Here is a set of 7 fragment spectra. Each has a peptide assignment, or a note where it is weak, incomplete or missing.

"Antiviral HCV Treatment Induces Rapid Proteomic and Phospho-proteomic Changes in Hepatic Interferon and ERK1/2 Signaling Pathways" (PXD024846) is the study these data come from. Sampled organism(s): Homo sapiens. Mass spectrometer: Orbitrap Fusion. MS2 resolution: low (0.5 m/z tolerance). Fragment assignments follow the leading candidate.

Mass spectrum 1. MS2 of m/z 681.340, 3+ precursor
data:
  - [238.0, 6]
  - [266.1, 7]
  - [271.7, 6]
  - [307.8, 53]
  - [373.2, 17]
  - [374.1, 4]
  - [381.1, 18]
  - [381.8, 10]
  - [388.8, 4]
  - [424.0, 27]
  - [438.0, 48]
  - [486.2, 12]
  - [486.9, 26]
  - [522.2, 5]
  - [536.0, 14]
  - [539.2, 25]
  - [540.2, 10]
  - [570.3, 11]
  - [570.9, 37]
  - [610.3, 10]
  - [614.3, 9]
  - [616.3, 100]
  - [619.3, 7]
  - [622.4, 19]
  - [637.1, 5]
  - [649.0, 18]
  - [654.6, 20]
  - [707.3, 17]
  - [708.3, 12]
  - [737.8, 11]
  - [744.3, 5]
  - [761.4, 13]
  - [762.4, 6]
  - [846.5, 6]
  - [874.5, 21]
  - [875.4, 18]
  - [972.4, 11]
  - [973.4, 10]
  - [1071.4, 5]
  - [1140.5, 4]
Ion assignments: 373.2: y3, 540.2: y4, 637.1: y5, 708.3: y6, 972.4: y8, 486.9: y8++, 1071.4: y9, 614.3: b3, 307.8: b3++, 761.4: b4, 381.1: b4++, 874.5: b5, 486.2: b6++, 522.2: y4-H2O, 539.2: y5-H3PO4, 707.3: y7-H3PO4, 744.3: b4-NH3, 570.3: b8-H3PO4++, 654.6: b10-H3PO4++, 846.5: a5, 438.0: b5++ or y8-H3PO4++, 610.3: y6-H3PO4 or b8-H2O++, 649.0: prec-H3PO4+++, 374.1: y3 13C, 762.4: b4 13C
Proposed sequence: (tmt)-RIDFIPVS(ph)PAPS(ph)PTR (95%)
Calculated mass: 2041.0002 Da; Measured neutral mass: 2040.998 Da

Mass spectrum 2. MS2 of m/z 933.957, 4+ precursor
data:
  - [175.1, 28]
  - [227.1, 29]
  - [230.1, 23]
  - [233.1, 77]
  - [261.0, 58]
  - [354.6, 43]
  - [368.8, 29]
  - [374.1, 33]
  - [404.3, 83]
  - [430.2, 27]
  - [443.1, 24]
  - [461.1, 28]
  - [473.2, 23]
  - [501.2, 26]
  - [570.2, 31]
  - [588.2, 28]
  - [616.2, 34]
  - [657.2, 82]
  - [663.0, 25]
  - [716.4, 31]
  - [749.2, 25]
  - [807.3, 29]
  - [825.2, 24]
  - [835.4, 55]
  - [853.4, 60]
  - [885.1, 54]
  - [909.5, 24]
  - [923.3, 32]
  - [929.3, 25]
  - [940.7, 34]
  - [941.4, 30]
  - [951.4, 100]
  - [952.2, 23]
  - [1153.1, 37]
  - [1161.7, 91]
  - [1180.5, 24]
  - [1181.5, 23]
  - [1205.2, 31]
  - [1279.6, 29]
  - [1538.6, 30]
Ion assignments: no assignments
Proposed sequence: unassigned
Measured neutral mass: 3731.799 Da

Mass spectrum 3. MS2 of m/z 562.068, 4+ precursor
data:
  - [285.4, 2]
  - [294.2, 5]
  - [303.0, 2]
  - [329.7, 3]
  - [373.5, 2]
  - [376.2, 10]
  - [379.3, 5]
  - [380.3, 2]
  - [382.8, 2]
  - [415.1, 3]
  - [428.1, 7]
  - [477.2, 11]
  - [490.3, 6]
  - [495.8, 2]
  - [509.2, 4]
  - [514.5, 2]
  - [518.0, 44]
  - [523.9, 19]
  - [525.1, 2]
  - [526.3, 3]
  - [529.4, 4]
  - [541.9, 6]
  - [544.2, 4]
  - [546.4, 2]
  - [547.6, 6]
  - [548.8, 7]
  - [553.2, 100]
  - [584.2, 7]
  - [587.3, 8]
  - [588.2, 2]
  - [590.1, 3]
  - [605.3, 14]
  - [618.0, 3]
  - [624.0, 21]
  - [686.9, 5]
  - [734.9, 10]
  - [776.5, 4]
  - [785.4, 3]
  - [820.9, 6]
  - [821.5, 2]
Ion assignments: 376.2: y1, 477.2: y2, 605.3: y3, 734.9: b9++, 785.4: b10++, 820.9: b11++, 587.3: y3-H2O, 379.3: b3-H3PO4++, 588.2: y3-H2O 13C
Proposed sequence: (tmt)-SK(tmt)T(ph)PPPPPQTAQTK(tmt) (65%); or (tmt)-S(ph)K(tmt)TPPPPPQTAQTK(tmt) (30%)
The site of the modification is ambiguous.
Measured neutral mass: 2244.243 Da

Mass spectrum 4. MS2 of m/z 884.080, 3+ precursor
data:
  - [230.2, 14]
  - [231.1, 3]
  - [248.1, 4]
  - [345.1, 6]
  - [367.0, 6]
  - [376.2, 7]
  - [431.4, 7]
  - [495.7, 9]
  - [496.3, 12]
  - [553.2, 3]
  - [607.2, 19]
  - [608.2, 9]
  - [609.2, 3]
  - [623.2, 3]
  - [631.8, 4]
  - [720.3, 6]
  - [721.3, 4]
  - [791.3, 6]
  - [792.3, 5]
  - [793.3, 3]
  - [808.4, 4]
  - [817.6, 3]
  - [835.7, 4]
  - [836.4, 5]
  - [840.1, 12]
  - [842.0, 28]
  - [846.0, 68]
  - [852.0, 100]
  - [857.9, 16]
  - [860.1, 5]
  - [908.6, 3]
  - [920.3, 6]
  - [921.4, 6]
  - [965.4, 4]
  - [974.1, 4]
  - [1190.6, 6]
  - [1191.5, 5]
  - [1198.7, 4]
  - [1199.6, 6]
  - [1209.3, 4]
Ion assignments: 376.2: y1, 495.7: y6++, 553.2: y7++, 345.1: b1, 607.2: b3, 720.3: b4, 791.3: b5, 920.3: b6, 631.8: y9-H3PO4++, 921.4: y13-H2O++, 846.0: b13-H3PO4++, 608.2: b3 13C
Proposed sequence: (tmt)-DFDIAEQNESS(ph)DEESLRK(tmt) (55%); or (tmt)-DFDIAEQNES(ph)SDEESLRK(tmt) (40%)
The site of the modification is ambiguous.
Measured neutral mass: 2649.218 Da

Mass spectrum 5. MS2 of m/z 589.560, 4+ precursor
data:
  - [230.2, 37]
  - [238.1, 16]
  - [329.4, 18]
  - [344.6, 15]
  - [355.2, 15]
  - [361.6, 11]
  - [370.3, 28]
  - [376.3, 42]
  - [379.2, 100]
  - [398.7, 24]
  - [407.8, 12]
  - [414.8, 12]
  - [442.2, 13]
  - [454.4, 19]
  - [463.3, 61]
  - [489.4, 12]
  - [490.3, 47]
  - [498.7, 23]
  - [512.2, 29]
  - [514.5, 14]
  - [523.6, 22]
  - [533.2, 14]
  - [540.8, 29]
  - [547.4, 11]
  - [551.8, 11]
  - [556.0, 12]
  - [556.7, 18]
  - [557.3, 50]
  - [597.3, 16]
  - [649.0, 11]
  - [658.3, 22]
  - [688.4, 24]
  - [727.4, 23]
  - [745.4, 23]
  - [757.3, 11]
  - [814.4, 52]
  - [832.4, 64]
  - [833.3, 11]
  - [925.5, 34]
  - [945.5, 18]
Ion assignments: 376.3: y1, 490.3: y2, 688.4: y4, 344.6: y4++, 512.2: y7++, 442.2: b2, 557.3: b3, 745.4: b5, 832.4: b6, 945.5: b7, 379.2: y5-H3PO4++, 414.8: y6-H3PO4++, 925.5: y7-H3PO4, 463.3: y7-H3PO4++, 498.7: y8-H3PO4++, 727.4: b5-H2O, 814.4: b6-H2O, 833.3: b6 13C
Proposed sequence: (tmt)-VLDTSSLTQSAPAS(ph)PTNK(tmt) (99%)
Calculated mass: 2354.2136 Da; Measured neutral mass: 2354.211 Da

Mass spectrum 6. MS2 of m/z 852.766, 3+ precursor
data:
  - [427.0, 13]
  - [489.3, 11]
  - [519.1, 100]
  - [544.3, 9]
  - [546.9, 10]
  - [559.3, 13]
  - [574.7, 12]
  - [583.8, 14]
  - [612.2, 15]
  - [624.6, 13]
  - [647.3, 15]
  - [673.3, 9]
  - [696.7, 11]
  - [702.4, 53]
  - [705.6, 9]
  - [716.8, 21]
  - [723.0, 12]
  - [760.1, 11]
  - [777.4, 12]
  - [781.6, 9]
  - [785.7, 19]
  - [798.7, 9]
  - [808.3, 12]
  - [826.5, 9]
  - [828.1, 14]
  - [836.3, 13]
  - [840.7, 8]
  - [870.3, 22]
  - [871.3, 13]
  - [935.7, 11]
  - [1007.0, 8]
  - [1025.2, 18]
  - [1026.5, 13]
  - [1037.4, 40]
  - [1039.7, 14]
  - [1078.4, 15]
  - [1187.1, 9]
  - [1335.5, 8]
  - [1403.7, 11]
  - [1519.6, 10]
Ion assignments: no assignments
Proposed sequence: no reliable match
Measured neutral mass: 2555.276 Da

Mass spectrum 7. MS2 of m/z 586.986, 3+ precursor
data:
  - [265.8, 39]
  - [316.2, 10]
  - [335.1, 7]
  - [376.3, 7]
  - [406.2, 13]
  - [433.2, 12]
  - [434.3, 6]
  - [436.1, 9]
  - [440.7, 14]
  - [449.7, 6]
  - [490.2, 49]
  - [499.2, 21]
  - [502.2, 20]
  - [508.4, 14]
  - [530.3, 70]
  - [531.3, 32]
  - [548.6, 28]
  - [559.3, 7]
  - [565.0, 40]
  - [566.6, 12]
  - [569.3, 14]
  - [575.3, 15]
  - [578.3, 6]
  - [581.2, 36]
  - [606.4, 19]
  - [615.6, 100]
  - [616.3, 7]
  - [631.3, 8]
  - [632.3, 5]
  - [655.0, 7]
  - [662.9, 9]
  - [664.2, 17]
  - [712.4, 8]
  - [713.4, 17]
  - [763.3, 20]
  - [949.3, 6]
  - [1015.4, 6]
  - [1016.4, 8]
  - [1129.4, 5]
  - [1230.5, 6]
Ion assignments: 376.3: y1, 433.2: y2, 530.3: y3, 265.8: y3++, 631.3: y4, 316.2: y4++, 575.3: y8++, 1015.4: b6, 508.4: b6++, 565.0: b7++, 615.6: b8++, 664.2: b9++, 499.2: b6-H2O++, 606.4: b8-H2O++, 655.0: b9-H2O++, 502.2: y7-H2O++ or y7-NH3++, 566.6: b8-H3PO4++ or y8-NH3++, 581.2: prec-H2O+++, 531.3: y3 13C
Proposed sequence: (tmt)-TIS(ph)QEFLTPGK(tmt) (70%); or (tmt)-T(ph)ISQEFLTPGK(tmt) (25%)
The site of the modification is ambiguous.
Measured neutral mass: 1757.936 Da